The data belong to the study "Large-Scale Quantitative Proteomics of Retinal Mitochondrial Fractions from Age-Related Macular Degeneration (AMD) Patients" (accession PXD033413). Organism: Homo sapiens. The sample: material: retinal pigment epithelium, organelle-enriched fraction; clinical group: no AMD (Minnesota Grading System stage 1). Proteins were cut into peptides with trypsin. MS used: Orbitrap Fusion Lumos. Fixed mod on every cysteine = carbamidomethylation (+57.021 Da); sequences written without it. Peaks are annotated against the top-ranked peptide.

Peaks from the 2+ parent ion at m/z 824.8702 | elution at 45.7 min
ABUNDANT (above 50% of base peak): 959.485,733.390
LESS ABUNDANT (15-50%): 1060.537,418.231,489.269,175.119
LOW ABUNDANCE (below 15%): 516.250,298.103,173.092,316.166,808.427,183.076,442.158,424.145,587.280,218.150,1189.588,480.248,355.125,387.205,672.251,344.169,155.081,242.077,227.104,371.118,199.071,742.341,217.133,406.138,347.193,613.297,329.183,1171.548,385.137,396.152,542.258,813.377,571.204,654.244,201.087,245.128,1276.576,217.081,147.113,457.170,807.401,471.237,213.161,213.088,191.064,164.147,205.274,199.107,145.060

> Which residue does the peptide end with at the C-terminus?
Lysine (K).

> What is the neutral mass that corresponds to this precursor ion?
First m/z − 1.00728, then × 2: 1647.726 Da.

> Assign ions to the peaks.
147.113 y1 +K, 218.150 y2 +A, 347.193 y3 +E, 418.231 y4 +A, 489.269 y5 +A, 733.390 y7 +PF, 959.485 y9 +PE, 480.248 y9^2, 1060.537 y10 +T, 1189.588 y11 +E, 201.087 b2 +EA, 329.183 y3-18, 471.237 y9-18^2, 183.076 b2-18, 298.103 b3-18, 355.125 b4-18, 442.158 b5-18, 571.204 b6-18, 672.251 b7-18, 173.092 a2, 145.060 int GS, 199.071 int SE-18, 199.107 int TP, 217.081 int SE, 217.133 int PF-28, 227.104 int PE, 245.128 int PF, 316.166 int PFA, 387.205 int PFAA, 516.250 int PFAAE, 587.280 int PFAAEA, 613.297 int PEPFAA

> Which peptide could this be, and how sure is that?
EADGSETPEPFAAEAK - 99%

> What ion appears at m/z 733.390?
The signal at m/z 733.390 is annotated y7: the last 7 residues (PFAAEAK), charge 1+.